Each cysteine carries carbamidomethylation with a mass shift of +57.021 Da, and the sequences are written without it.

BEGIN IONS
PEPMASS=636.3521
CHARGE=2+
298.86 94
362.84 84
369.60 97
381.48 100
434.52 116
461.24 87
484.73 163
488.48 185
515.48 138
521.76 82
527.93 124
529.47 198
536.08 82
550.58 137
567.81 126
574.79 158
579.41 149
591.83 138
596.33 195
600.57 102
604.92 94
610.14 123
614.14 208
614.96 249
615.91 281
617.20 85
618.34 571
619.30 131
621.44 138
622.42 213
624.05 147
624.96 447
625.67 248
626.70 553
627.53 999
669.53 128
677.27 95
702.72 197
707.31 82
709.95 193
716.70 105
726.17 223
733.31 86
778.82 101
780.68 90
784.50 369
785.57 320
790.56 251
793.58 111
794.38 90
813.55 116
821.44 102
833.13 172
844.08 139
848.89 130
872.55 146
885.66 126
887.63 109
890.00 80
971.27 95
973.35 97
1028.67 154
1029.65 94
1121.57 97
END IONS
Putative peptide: LSADTPLLTGQR - confident
Theoretical neutral mass: 1270.6881 Da
Precursor error: +1.2 ppm
Bonds covered: 3 of 11
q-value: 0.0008
Taxon: Ceratopteris richardii
Residues the ladder does not order: L1-D4, P6-L8, T9-R12
Fragment annotation:
  461.24 y4
  488.48 b5
  627.53 precursor-H2O²⁺
  784.50 y7
  793.58 b8-H2O
  885.66 y8

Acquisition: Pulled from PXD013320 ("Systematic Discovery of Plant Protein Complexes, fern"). The sample derives from Ceratopteris richardii. Sample conditions: run type: fraction series; material: frond extract; extract: native extract, size exclusion chromatography. The sample was digested using trypsin. The instrument in this experiment was Orbitrap Fusion. The fragment scans are low resolution (about ±0.5 m/z).